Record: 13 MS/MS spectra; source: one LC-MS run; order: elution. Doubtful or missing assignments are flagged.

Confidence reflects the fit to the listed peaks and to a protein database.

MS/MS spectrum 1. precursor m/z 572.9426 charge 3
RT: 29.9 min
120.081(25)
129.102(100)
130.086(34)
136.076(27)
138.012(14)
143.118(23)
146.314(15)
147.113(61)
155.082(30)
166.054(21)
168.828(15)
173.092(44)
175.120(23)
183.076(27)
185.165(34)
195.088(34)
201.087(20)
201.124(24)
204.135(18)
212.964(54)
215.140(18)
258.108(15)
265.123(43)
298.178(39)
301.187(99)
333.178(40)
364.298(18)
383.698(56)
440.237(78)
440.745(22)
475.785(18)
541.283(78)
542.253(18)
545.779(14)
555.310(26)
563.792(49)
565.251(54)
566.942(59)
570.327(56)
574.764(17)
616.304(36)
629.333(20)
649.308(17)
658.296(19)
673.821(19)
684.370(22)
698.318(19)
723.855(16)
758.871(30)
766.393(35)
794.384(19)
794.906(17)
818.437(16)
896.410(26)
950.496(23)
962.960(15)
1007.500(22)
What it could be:
1) EAGLDVTTSHNPATPGK + a sodium ion in place of a proton (+21.982 Da) (site open), 90%
Identified fragments:
129.102: y1-H2O
130.086: y1-NH3
147.113: y1
173.092: a2
183.076: b2-H2O
201.087: b2
204.135: y2
258.108: b3
301.187: y3
565.251: b11-H2O++
566.942: prec-H2O+++
570.327: y6
658.296: b13++
673.821: y13++
684.370: y7
758.871: y15++
794.384: y16++
896.410: b9

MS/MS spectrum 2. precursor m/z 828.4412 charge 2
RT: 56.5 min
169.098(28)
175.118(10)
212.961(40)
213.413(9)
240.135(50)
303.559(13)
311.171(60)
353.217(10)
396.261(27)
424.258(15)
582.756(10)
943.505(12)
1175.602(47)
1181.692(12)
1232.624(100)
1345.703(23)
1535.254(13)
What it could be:
1) APAAIGPYS(fo)QAVLVDR, 35%
2) other, 65%
Identified fragments:
169.098: b2
175.118: y1
240.135: b3
311.171: b4
353.217: internal PAAI
396.261: a5
424.258: b5
1175.602: y10
1232.624: y11
1345.703: y12

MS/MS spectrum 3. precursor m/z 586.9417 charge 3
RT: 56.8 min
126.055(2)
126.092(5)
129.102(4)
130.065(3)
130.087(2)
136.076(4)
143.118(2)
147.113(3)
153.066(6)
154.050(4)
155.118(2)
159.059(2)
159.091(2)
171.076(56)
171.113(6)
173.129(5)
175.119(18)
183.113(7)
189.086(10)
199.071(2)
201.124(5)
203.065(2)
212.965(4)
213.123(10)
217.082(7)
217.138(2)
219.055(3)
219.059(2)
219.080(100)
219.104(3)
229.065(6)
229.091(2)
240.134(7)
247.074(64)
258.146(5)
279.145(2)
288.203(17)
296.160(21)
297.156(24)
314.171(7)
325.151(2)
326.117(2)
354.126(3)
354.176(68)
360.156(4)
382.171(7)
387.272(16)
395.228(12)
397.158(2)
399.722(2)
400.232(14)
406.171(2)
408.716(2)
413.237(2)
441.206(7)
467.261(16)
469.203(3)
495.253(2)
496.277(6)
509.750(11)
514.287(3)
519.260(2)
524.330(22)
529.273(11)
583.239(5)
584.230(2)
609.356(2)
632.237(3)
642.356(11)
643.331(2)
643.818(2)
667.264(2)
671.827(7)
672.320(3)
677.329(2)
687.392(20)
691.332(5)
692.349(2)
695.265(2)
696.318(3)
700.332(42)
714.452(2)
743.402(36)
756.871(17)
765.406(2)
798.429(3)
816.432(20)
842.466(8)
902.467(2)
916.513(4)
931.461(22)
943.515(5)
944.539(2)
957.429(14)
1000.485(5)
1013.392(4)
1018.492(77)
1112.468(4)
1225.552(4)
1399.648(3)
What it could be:
1) DMLGGN(-nh3)GISDEYHVIR, 70%
2) other, 30%
Identified fragments:
136.076: imm(Y)
143.118: internal LG-CO
171.113: internal LG
173.129: internal IS-CO
175.119: y1
183.113: internal IS-H2O
201.124: internal IS
203.065: internal SD
219.080: a2
229.065: b2-H2O
240.134: internal GIS-H2O
247.074: b2
258.146: internal GIS
288.203: y2
325.151: internal LGGN(-nh3)
360.156: b3
387.272: y3
399.722: y6-H2O++
408.716: y6++
509.750: y8++
524.330: y4
671.827: y12++
687.392: y5
691.332: y13-H2O++
700.332: y13++
756.871: y14++
798.429: y6-H2O
816.432: y6
931.461: y7
1000.485: y8-H2O
1018.492: y8
1399.648: y13

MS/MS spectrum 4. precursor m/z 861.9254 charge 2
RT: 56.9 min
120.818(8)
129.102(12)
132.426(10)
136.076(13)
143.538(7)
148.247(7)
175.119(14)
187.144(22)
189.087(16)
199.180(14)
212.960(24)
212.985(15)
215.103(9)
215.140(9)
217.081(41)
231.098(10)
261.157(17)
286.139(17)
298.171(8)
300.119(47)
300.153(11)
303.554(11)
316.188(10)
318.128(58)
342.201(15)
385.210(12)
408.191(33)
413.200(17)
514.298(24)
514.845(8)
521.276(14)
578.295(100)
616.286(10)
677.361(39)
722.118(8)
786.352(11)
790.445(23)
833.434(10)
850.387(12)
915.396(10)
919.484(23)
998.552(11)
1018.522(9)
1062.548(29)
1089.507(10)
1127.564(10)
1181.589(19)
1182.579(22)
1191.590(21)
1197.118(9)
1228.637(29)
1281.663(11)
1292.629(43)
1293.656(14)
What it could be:
1) SETITEE(me)ELVGLM(ox)NK, 85%
2) other, 15%
Modified residues: methylation on E7 and oxidation on M13; Elemental formula: C72H123N17O29S; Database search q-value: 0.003; Residues the ladder does not order: S1-E2, N14-K15
Identified fragments:
129.102: y1-H2O
187.144: internal TI-CO
189.087: a2
215.140: internal TI
217.081: b2
231.098: internal ET
261.157: y2
300.119: b3-H2O
316.188: internal TIT
318.128: b3
342.201: internal ELV
408.191: y3
413.200: b4-H2O
514.298: y5-CH4SO
521.276: y4
578.295: y5
677.361: y6
786.352: b7-H2O
790.445: y7
915.396: b8-H2O
919.484: y8
998.552: y9-CH4SO
1062.548: y9
1191.590: y10
1228.637: y11-CH4SO
1292.629: y11

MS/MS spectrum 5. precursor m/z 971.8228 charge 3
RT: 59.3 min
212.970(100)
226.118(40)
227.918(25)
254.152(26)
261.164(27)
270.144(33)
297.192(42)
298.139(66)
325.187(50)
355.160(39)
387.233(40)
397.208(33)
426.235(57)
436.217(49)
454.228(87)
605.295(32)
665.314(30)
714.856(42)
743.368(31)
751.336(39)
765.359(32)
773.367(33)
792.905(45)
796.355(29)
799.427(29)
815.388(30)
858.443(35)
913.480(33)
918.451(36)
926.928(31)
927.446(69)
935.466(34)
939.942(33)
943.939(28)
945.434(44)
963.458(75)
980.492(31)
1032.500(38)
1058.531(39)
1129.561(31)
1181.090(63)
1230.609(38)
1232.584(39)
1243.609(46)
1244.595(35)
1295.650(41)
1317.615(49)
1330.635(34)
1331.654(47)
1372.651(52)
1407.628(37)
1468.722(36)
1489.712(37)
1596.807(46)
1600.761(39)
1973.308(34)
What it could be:
1) VGPAEVENALAEHPAVAESAVVSSPDP(ox)VR, 35%
2) other, 65%
Identified fragments:
226.118: internal GPA
254.152: b3
297.192: a4
298.139: internal PAE
325.187: b4
355.160: internal GPAE
387.233: y3
397.208: internal PAEV
426.235: a5
436.217: b5-H2O
454.228: b5
714.856: y14++
743.368: b15++
773.367: y7
792.905: b16++
858.443: y17-H2O++
927.446: b19-H2O++
963.458: b20-NH3++
980.492: b10
1181.090: y23++
1230.609: y24++
1468.722: b15-NH3
1596.807: y16

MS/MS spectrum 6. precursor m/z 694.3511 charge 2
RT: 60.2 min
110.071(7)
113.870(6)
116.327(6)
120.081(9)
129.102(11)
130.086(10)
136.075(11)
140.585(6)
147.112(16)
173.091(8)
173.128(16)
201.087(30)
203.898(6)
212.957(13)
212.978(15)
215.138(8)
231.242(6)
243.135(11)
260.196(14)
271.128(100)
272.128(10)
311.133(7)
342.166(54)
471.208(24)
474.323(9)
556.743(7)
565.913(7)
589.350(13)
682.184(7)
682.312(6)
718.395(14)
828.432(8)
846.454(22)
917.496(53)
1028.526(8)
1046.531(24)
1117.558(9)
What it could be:
1) (fo)-ELAEAQEDTILK, 90%
Modified residues: formylation on the N-terminus; Elemental formula: C59H98N14O24; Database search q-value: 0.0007; Residues the ladder does not order: E1-L2, T9-I10
Identified fragments:
129.102: y1-H2O
130.086: y1-NH3
147.112: y1
173.091: internal AE-CO
201.087: internal AE
215.138: internal TI
243.135: a2
260.196: y2
271.128: b2
342.166: b3
471.208: b4
474.323: y4
589.350: y5
718.395: y6
828.432: y7-H2O
846.454: y7
917.496: y8
1028.526: y9-H2O
1046.531: y9
1117.558: y10

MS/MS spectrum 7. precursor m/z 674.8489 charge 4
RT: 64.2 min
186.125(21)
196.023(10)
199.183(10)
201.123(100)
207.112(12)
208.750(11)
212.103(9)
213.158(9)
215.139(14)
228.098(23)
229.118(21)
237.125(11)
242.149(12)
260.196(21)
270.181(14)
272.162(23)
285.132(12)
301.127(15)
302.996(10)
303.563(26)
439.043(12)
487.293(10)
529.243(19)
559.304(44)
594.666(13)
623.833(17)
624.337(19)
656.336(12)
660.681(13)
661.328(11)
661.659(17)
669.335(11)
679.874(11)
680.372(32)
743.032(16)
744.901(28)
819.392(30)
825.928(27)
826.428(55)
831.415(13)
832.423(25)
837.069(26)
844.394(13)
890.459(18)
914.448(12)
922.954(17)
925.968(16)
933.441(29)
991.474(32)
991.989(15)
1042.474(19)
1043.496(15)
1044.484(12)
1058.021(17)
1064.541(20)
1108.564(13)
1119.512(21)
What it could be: unassigned

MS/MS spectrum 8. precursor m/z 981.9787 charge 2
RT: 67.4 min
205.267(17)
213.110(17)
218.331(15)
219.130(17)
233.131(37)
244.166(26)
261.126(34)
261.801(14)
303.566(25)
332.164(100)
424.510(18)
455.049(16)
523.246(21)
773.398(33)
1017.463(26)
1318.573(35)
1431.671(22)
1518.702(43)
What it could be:
1) M(ox)IALSIDSVEDHLAW(diox)SK, 85%
2) other, 15%
Modified residues: oxidation on M1 and dioxidation on W15; Elemental formula: C85H135N21O30S; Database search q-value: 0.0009; Residues the ladder does not order: M1-I2, D7-V9, E10-D11, H12-L13, A14-K17
Identified fragments:
233.131: a2
261.126: b2
332.164: b3
523.246: y4
773.398: y6
1017.463: y8
1318.573: y11
1431.671: y12
1518.702: y13

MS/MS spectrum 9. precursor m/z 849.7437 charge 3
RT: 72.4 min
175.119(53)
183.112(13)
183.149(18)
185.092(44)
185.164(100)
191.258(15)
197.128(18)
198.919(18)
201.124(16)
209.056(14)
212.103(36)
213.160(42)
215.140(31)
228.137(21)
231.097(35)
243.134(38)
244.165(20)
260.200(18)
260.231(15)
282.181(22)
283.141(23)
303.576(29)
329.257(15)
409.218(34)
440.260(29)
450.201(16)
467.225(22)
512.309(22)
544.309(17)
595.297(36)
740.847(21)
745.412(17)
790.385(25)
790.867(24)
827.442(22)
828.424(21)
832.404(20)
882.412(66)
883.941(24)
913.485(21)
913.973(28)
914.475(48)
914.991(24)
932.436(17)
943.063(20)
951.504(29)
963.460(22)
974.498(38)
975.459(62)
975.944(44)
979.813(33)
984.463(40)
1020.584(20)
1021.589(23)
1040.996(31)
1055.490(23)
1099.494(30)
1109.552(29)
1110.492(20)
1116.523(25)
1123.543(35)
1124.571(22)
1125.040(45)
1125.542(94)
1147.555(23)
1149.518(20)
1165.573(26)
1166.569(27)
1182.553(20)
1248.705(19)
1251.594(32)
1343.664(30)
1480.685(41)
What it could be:
1) SPNPALW(ox)WVNDQGDEVKWSFR, 35%
2) SPNPALWW(ox)VNDQGDEVKWSFR, 35%
3) other, 30%
These differ only in where the modification sits.
Identified fragments (top candidate):
175.119: y1
185.092: b2
282.181: internal PAL
283.141: internal NPA
409.218: y3
450.201: b5-NH3
467.225: b5
595.297: y4
740.847: y12++
790.385: y13++
951.504: y7
975.459: y15-H2O++
975.944: y15-NH3++
984.463: y15++
1040.996: y16++
1116.523: y18-NH3++
1123.543: y9
1125.040: y18++
1125.542: y18++ isotope
1251.594: y10
1480.685: y12

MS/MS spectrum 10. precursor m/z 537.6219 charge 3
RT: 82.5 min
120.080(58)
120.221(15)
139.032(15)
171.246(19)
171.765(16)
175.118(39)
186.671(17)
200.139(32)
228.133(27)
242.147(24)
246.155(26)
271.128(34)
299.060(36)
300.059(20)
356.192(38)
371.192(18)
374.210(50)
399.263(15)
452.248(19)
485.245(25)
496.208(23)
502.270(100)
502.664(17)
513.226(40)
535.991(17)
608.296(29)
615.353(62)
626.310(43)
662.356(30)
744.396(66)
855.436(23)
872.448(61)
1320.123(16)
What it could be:
1) (fo)-ELQNLIQELQQAR, 85%
2) other, 15%
Modified residues: formylation on the N-terminus; Elemental formula: C68H115N21O24; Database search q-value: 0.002; Residues the ladder does not order: E1-L2, Q3-N4
Identified fragments:
175.118: y1
200.139: internal NL-CO
228.133: internal NL
242.147: internal LQ
246.155: y2
271.128: b2
356.192: internal LQN
371.192: a3
374.210: y3
485.245: y4-NH3
502.270: y4
513.226: b4
608.296: b5-H2O
615.353: y5
626.310: b5
662.356: y11-NH3++
744.396: y6
855.436: y7-NH3
872.448: y7

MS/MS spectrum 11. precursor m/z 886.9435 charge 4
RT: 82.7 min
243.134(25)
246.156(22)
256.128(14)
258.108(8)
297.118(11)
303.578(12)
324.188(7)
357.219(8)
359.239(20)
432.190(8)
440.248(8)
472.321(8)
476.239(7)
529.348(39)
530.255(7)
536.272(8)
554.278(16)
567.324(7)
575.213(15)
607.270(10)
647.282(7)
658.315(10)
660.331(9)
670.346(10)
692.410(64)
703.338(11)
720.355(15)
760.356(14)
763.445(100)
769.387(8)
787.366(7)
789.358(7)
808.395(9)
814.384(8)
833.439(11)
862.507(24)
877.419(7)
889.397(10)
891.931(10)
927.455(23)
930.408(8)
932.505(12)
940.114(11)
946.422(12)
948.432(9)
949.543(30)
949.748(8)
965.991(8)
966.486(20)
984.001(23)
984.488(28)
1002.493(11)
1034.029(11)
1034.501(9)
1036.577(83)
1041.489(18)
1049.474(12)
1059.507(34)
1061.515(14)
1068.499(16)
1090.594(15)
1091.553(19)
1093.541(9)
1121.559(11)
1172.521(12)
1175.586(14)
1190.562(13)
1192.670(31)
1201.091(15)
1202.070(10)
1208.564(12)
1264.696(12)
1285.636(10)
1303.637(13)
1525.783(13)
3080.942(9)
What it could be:
1) EIISEMGELGMLGPTIQGYSC(pam)AGVSSVAYGLLAR selected as M+1, 90%
2) EIISEMGELGMLGPTIQ(deam)GYSC(pam)AGVSSVAYGLLAR, 10%
The extra dalton could be deamidation or an isotope peak.
Modified residues: propionamide on C21; Elemental formula: C154H251N39O50S3; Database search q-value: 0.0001; Residues the ladder does not order: E1-I2, I3-M6, G13-A22, G23-V24, A33-R34
Identified fragments (top candidate):
243.134: b2
246.156: y2
256.128: internal GPT
359.239: y3
440.248: internal PTIQ
472.321: y4
529.348: y5
554.278: b5-H2O
660.331: internal PTIQGY
692.410: y6
703.338: b6
760.356: b7
763.445: y7
862.507: y8
889.397: b8
932.505: y9-NH3
949.543: y9
984.488: b9-H2O
1002.493: b9
1036.577: y10
1041.489: b10-H2O
1059.507: b10
1172.521: b11-H2O
1190.562: b11
1192.670: y12
1285.636: b12-H2O
1303.637: b12

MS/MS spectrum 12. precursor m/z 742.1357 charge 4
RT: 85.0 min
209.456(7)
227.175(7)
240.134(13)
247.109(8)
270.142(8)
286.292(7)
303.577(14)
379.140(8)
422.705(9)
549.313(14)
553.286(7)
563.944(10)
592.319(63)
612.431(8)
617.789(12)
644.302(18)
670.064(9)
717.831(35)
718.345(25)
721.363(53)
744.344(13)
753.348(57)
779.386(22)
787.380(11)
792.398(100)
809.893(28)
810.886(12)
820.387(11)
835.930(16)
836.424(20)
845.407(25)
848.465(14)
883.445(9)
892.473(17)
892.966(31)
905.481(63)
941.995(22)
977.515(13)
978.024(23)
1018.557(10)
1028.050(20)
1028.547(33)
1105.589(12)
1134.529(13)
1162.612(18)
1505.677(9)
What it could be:
1) VM(ox)DGTKLDWATAEALALGSLLAEGFNVR selected as M+1, 85%
2) other, 15%
Modified residues: oxidation on M2; Elemental formula: C131H210N34O42S; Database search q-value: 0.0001; Residues the ladder does not order: V1-M2, D3-T11, A12-E13, G24-R28
Identified fragments:
227.175: internal LL
247.109: b2
592.319: y5
617.789: b11++
644.302: b12-H2O++
717.831: b13++
721.363: y6
744.344: b14-H2O++
753.348: b14++
792.398: y7
809.893: b15++
845.407: b16++
905.481: y8
1018.557: y9
1105.589: y10
1162.612: y11
1505.677: b14

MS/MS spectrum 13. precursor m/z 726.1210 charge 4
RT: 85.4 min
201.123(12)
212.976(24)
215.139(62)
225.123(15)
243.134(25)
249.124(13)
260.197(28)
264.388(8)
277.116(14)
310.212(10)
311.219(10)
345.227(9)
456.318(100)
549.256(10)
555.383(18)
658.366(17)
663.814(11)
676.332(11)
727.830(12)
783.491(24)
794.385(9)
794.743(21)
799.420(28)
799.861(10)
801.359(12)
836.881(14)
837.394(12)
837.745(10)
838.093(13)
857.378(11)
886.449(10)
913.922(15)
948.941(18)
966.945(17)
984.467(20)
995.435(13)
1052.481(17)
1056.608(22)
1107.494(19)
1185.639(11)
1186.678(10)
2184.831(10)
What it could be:
1) ELFESDLDRIMEHVEAAMDLVPVLK selected as M+2, 90%
Modified residues: none; Elemental formula: C128H207N31O41S2; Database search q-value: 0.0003; Residues the ladder does not order: E1-L2, F3-V14, A16-M18, D19-L20, P22-V23, L24-K25
Identified fragments:
215.139: a2
225.123: b2-H2O
243.134: b2
249.124: internal FE-CO
260.197: y2
277.116: internal FE
310.212: internal LVP
456.318: y4
555.383: y5
783.491: y7
799.861: b13-NH3++
886.449: y23+++
913.922: b15-NH3++
948.941: b16-H2O++
984.467: b17-H2O++
1056.608: y10
1107.494: b19-H2O++
1185.639: y11

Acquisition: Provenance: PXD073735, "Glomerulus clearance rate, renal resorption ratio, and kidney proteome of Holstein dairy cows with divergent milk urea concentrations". This sample is of Bos taurus origin. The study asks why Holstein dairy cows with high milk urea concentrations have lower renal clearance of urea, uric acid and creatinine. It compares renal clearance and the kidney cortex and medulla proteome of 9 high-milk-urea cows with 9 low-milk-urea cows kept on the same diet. Sample conditions: strain: German Holstein; material: kidney cortex and medulla; medium: total mixed ration, 15% crude protein. Peptides were generated by digestion with trypsin. Tandem mass spectra were obtained on Q Exactive HF.